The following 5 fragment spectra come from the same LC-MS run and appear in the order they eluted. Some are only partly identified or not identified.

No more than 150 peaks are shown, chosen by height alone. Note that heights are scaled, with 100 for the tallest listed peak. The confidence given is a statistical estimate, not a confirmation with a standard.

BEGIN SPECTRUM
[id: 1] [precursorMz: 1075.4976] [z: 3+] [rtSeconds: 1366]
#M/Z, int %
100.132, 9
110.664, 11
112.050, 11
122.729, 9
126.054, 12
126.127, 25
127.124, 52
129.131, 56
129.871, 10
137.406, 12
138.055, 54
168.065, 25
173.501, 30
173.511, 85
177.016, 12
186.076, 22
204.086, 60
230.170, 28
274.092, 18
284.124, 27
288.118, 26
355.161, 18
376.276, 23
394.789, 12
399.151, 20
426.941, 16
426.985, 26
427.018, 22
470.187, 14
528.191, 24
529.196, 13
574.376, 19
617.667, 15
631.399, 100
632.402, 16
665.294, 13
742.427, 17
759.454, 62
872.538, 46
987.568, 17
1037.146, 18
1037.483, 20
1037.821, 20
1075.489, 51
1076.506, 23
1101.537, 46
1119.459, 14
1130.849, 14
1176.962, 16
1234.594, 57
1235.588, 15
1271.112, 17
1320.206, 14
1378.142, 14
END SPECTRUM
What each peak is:
- y1 +K[TMT6plex], 376.276
- y3 +PT, 574.376
- y4 +G, 631.399
- y5 +Q, 759.454
- y6 +I, 872.538
- y7 +D, 987.568
- y20++, 1101.537
- y22++ +HE, 1234.594
- y25++ +SEA, 1378.142
- y29+++, 1037.146
- b3 +DPA, 284.124
- b4 +D, 399.151
- b5 +A, 470.187
- b23++, 1119.459
- b24++ +D, 1176.962
- y5-NH3, 742.427
- parent+++, 1075.489
- int. ASE, 288.118
- int. PADA, 355.161
- int. PGEED, 528.191
- whole tag, 230.170
- reporter, 126.127
- reporter, 127.124
- reporter, 129.131
- int. PGEED isotope, 529.196
- y4 isotope, 632.402
- y29+++ isotope, 1037.483
- y29+++ 2nd isotope, 1037.821
Peptide call: DPADASEAHESSSRGEAGAPGEEDIQGPTK[TMT6plex]
Conf.: good, 90%
Formula: C128[13C]4H207N38[15N]O55
From protein: Secretogranin-1 (CHGB, P05060)

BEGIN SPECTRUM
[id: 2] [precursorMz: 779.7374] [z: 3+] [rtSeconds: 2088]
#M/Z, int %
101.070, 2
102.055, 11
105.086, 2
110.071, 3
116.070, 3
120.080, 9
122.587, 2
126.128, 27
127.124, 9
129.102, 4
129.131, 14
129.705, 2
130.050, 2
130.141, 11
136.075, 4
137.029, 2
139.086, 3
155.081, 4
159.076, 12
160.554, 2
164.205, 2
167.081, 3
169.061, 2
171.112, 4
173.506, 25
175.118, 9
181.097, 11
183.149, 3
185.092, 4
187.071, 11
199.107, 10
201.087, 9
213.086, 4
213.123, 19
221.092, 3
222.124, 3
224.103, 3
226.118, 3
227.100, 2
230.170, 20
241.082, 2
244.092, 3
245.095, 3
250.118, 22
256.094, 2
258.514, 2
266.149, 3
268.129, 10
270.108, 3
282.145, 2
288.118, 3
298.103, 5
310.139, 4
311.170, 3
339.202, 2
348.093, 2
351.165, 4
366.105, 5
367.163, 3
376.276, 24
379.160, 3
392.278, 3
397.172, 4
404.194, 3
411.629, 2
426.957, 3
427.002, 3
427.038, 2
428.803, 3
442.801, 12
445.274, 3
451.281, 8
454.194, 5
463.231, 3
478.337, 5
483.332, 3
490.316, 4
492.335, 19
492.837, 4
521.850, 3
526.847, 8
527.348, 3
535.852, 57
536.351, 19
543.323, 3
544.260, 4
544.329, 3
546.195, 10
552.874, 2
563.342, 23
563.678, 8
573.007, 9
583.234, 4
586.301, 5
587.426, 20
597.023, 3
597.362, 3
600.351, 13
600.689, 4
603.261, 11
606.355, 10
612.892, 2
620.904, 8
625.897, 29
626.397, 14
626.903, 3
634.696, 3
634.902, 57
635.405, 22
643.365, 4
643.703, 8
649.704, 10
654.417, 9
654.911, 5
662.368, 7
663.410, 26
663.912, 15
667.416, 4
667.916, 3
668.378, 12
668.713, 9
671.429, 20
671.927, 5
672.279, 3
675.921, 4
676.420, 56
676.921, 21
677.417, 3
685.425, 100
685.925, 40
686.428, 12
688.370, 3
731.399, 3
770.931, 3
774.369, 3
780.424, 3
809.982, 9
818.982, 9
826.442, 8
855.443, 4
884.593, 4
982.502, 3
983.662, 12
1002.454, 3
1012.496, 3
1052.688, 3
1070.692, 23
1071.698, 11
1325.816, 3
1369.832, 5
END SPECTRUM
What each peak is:
- y6, 603.261
- b1 +[TMT6plex]-K[TMT6plex], 587.426
- b3++ +PV, 392.278
- b4 +T, 884.593
- b4++, 442.801
- b5 +V, 983.662
- b5++, 492.335
- b6 +S, 1070.692
- b6++, 535.852
- b8++ +PT, 634.902
- b9 +T, 1369.832
- b9++, 685.425
- y2-H2O, 201.087
- y7-H3PO4, 672.279
- b5-H2O++, 483.332
- b6-H2O, 1052.688
- b6-H2O++, 526.847
- b8-H2O++, 625.897
- b9-H2O++, 676.420
- b12-H3PO4++, 818.982
- int. EG-CO, 159.076
- int. SP-H2O, 167.081
- int. EG-H2O, 169.061
- int. PT-CO, 171.112
- int. PT-H2O, 181.097
- int. SP, 185.092
- int. EG, 187.071
- int. PT, 199.107
- int. TEG-H2O, 270.108
- int. TEG, 288.118
- int. PTS[Phospho]-H2O, 348.093
- int. PTS[Phospho], 366.105
- imm. E, 102.055
- whole tag, 230.170
- reporter, 126.128
- reporter, 127.124
- reporter, 129.131
- reporter, 130.141
- b5++ isotope, 492.837
- b6-H2O++ isotope, 527.348
- b6++ isotope, 536.351
- b8-H2O++ isotope, 626.397
- b8-H2O++ 2nd isotope, 626.903
- b8++ isotope, 635.405
- b9-H2O++ isotope, 676.921
- b9-H2O++ 2nd isotope, 677.417
- b9++ isotope, 685.925
- b9++ 2nd isotope, 686.428
- b6 isotope, 1071.698
Peptide call: [TMT6plex]-K[TMT6plex]PVTVSPTTPTS[Phospho]PTEGEA
Conf.: fair, 75%
Lower-ranked matches: [TMT6plex]-K[TMT6plex]PVTVSPTTPT[Phospho]SPTEGEA (speculative, 10%); [TMT6plex]-K[TMT6plex]PVTVSPTT[Phospho]PTSPTEGEA (speculative, 5%)
The doubt is over which residue is modified.
From protein: Cytoplasmic dynein 1 light intermediate chain 1 (DYNC1LI1, Q9Y6G9)

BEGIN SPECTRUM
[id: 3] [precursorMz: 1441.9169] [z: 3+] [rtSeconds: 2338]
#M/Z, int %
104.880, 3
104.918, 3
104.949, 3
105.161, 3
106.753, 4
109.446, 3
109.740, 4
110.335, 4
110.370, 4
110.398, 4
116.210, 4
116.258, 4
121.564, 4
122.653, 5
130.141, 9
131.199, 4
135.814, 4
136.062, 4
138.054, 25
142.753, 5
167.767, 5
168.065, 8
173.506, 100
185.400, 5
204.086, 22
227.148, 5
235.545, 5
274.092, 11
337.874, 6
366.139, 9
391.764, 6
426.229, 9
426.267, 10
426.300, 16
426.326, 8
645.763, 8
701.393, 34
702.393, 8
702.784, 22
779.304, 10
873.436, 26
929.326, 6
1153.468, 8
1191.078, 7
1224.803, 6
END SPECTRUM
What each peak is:
- y6, 701.393
- y8 +GD, 873.436
- b4, 779.304
- b7 +PYN, 1153.468
- b8++ +H, 645.763
- b9++ +N, 702.784
- reporter, 130.141
- y6 isotope, 702.393
Peptide call: [TMT6plex]-C[Carbamidomethyl]DNC[Carbamidomethyl]PYNHNPDQADTDNN[Deamidated]GEGDAC[Carbamidomethyl]AADIDGDGILNER picked at isotope +1
Conf.: tentative, 45%
Lower-ranked matches: [TMT6plex]-C[Carbamidomethyl]DNC[Carbamidomethyl]PYNHNPDQADTDN[Deamidated]NGEGDAC[Carbamidomethyl]AADIDGDGILNER picked at isotope +1 (speculative, 10%)

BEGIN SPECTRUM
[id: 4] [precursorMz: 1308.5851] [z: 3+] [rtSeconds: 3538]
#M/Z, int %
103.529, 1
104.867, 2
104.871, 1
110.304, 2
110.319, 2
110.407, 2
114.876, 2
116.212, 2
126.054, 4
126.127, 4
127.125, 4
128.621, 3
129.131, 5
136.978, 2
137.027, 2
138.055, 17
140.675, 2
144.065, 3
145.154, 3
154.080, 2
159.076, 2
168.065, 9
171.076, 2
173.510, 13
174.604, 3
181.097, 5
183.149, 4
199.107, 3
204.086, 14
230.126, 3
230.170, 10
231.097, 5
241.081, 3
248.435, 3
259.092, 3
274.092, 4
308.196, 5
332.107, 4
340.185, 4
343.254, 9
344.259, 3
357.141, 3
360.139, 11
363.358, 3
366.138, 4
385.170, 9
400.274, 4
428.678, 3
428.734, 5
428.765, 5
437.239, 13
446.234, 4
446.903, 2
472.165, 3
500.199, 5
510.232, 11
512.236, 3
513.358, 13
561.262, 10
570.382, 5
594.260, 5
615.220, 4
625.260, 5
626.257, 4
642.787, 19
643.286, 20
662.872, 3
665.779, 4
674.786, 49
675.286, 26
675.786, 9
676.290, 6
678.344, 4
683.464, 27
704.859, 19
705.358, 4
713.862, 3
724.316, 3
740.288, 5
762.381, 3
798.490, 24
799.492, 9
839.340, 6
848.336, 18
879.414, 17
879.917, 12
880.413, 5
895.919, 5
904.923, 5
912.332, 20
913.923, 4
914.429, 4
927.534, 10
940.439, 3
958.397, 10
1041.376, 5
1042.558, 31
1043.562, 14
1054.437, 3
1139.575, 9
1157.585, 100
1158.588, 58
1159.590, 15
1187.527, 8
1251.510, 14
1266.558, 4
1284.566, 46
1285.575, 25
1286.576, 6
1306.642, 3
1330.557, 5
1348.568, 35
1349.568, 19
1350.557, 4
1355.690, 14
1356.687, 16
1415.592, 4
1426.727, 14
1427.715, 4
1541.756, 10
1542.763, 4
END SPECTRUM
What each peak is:
- y4, 510.232
- y5 +D, 625.260
- y6 +D, 740.288
- y8 +GD, 912.332
- y9 +E, 1041.376
- y11 +PL, 1251.510
- y12 +P, 1348.568
- y12++, 674.786
- b1 +[TMT6plex]-L, 343.254
- b2 +G, 400.274
- b3 +L, 513.358
- b4 +G, 570.382
- b5 +I, 683.464
- b6 +D, 798.490
- b7 +E, 927.534
- b8 +D, 1042.558
- b9 +D, 1157.585
- b11 +PT, 1355.690
- b12 +A, 1426.727
- b13 +D, 1541.756
- y4-CH4SO, 446.234
- y5-CH4SO, 561.262
- y6-CH4SO, 676.290
- y8-CH4SO, 848.336
- y12-CH4SO, 1284.566
- y12-H2O, 1330.557
- y12-CH4SO++, 642.787
- y12-H2O++, 665.779
- b9-H2O, 1139.575
- int. SA, 159.076
- int. PT-H2O, 181.097
- int. PT, 199.107
- int. TE, 231.097
- int. EE-H2O, 241.081
- int. EE, 259.092
- int. PPL, 308.196
- int. DDT, 332.107
- int. PLE, 340.185
- int. TEE, 360.139
- int. DPTA, 385.170
- int. PPLE, 437.239
- int. PTADD, 500.199
- int. PLEGD, 512.236
- whole tag, 230.170
- reporter, 126.127
- reporter, 127.125
- reporter, 129.131
- b1 isotope, 344.259
- y5 isotope, 626.257
- y12-CH4SO++ isotope, 643.286
- y12++ isotope, 675.286
- y12++ 2nd isotope, 675.786
- b6 isotope, 799.492
- b8 isotope, 1043.562
- b9 isotope, 1158.588
- b9 2nd isotope, 1159.590
- y12-CH4SO isotope, 1285.575
- y12-CH4SO 2nd isotope, 1286.576
- y12 isotope, 1349.568
- b11 isotope, 1356.687
- b13 isotope, 1542.763
Peptide call: [TMT6plex]-LGLGIDEDDPTADDTSAAVTEEMPPLEGDDDTSRM[Oxidation]
Conf.: firm, 99%
Formula: C157[13C]4H256N39[15N]O69S2
From protein: Heat shock protein HSP 90-alpha (HSP90AA1, P07900)

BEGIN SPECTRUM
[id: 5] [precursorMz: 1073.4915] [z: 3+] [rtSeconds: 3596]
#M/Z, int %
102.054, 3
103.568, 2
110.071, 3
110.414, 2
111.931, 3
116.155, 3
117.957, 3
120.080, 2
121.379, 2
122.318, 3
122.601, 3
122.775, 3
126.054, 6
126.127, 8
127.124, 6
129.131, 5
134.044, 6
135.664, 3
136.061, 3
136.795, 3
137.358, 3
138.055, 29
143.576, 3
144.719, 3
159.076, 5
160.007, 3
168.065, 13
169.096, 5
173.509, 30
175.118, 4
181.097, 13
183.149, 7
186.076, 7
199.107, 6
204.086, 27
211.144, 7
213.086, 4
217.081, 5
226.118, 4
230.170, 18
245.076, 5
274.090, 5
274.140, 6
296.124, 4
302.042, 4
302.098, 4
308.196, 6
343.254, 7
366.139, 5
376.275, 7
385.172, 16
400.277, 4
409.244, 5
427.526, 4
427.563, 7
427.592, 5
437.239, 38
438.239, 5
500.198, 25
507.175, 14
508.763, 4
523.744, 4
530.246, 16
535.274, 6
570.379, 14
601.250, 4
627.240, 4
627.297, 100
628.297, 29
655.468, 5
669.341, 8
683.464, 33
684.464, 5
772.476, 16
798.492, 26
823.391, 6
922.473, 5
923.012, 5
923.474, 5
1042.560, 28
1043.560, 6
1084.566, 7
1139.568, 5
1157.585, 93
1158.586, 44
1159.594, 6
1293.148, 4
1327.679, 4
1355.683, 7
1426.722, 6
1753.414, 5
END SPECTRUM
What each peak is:
- y1 +D, 134.044
- y5, 530.246
- y6 +P, 627.297
- b1 +[TMT6plex]-L, 343.254
- b2 +G, 400.277
- b4 +LG, 570.379
- b5 +I, 683.464
- b6 +D, 798.492
- b8 +ED, 1042.560
- b9 +D, 1157.585
- b11 +PT, 1355.683
- b12 +A, 1426.722
- y3-H2O, 302.098
- b9-H2O, 1139.568
- a5, 655.468
- int. SA, 159.076
- int. PT-H2O, 181.097
- int. PL-CO, 183.149
- int. PT, 199.107
- int. PL, 211.144
- int. DP, 213.086
- int. DT, 217.081
- int. DE, 245.076
- int. PPL, 308.196
- int. DPTA, 385.172
- int. PPLE, 437.239
- int. PTADD, 500.198
- int. TEEM[Oxidation], 507.175
- imm. E, 102.054
- whole tag, 230.170
- reporter, 126.127
- reporter, 127.124
- reporter, 129.131
- int. PPLE isotope, 438.239
- y6 isotope, 628.297
- b5 isotope, 684.464
- b8 isotope, 1043.560
- b9 isotope, 1158.586
- b9 2nd isotope, 1159.594
Peptide call: [TMT6plex]-LGLGIDEDDPTADDTSAAVTEEM[Oxidation]PPLEGD
Conf.: good, 90%
Formula: C131[13C]4H213N30[15N]O57S
From protein: Heat shock protein HSP 90-alpha (HSP90AA1, P07900)

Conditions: The biological material was derived from Homo sapiens. Phosphoproteomic comparison of non-functioning pituitary neuroendocrine tumours grouped as non-invasive/non-recurrent, invasive and recurrent, aiming to find phosphorylation markers of recurrence after surgery. Tumour lysates were pooled per subgroup, TMT 4-plex labelled, combined, fractionated into 12 fractions and each fraction run in duplicate. Experimental condition: material: pituitary tumour tissue; clinical group: non-functioning pituitary tumour; extract: TiO2 phosphopeptide enrichment; tmt channels: non-invasive/non-recurrent (126), invasive (127, 129), recurrent (130); fraction: bRPLC fraction 10. Protein digestion was performed with trypsin. The measurements used LTQ Orbitrap as the mass spectrometer and HCD for fragmentation.